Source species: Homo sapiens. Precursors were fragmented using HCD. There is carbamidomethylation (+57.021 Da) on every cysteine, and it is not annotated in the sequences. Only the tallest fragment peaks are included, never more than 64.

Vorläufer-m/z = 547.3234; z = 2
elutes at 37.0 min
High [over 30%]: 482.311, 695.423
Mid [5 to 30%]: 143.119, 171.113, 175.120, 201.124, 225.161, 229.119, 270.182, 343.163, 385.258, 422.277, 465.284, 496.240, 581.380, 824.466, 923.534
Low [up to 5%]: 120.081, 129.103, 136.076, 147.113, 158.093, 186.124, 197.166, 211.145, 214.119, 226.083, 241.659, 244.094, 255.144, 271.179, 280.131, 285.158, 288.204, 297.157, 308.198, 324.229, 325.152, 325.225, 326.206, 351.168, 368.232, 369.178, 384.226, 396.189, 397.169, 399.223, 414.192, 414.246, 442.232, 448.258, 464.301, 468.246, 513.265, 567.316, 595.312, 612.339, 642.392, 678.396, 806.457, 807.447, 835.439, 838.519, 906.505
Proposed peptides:
1. AVVENVPPLR | very high
PTMs: none | Chemical formula: C49H84N14O14 | Monoisotopic mass: 1092.6291 Da | Error: +2.8 ppm | Cleavages seen: 8 of 9 | Precursor neutral mass: 1092.632 Da
Explained peaks: a2 = 143.119; y1-NH3 = 158.093; b2 = 171.113; y1 = 175.120; internal NV-CO = 186.124; internal VE-CO = 201.124; internal PL = 211.145; internal NV = 214.119; internal EN-H2O = 226.083; internal VE = 229.119; internal EN = 244.094; b3 = 270.182; y2-NH3 = 271.179; y2 = 288.204; internal PPL = 308.198; internal VEN-H2O = 325.152; internal VEN = 343.163; y3-NH3 = 368.232; y3 = 385.258; b4 = 399.223; internal VVEN = 442.232; y4-H2O = 464.301; y4-NH3 = 465.284; y4 = 482.311; b5-NH3 = 496.240; b5 = 513.265; y5 = 581.380; b6-NH3 = 595.312; b6 = 612.339; y6-NH3 = 678.396; y6 = 695.423; y7-H2O = 806.457; y7 = 824.466; y8-NH3 = 906.505; y8 = 923.534